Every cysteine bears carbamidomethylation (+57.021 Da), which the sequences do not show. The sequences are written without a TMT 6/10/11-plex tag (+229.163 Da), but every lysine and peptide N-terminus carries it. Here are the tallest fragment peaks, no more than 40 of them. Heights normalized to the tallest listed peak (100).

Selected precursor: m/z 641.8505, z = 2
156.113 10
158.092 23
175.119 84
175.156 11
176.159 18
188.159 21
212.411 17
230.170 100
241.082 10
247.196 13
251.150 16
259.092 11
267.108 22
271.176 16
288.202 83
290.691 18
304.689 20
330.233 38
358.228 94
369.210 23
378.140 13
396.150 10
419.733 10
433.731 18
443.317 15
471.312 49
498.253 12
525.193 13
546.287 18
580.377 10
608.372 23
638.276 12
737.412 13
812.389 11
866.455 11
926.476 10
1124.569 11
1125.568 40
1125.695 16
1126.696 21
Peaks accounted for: intact tag (230.170); b1 (358.228); y1 (175.119); y2 (288.202); b2 (471.312); a1 (330.233); b3 (608.372); b4 2+ (369.210); y1-NH3 (158.092); internal-HE (267.108); y4 (546.287); b5 2+ (433.731); internal-IH (251.150); y2-NH3 (271.176); a2 (443.317); b4 (737.412); internal-HEEE (525.193); internal-HEE-H2O (378.140); b6 2+ (498.253); b5 (866.455); y6 (812.389); internal-EE (259.092); a3 (580.377); internal-HEE (396.150); internal-EE-H2O (241.082)
Putative peptide: QIHEEEIR (confidence 0.99)
Modifications: only the fixed ones; Molecular formula: C52[13C]4H92N15[15N]O18; Calculated monoisotopic mass: 1281.6880 Da; Precursor error: -1.2 ppm; Share of listed intensity explained: 75%; Bonds covered: 7 of 7; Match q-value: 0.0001; Protein's organism: Mus musculus; Order taken from the database: none

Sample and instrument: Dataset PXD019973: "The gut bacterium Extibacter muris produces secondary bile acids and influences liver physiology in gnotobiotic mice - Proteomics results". Sample origin: Mus musculus. The sample: material: liver. The enzyme used for digestion was trypsin. Acquisition instrument: Q Exactive HF.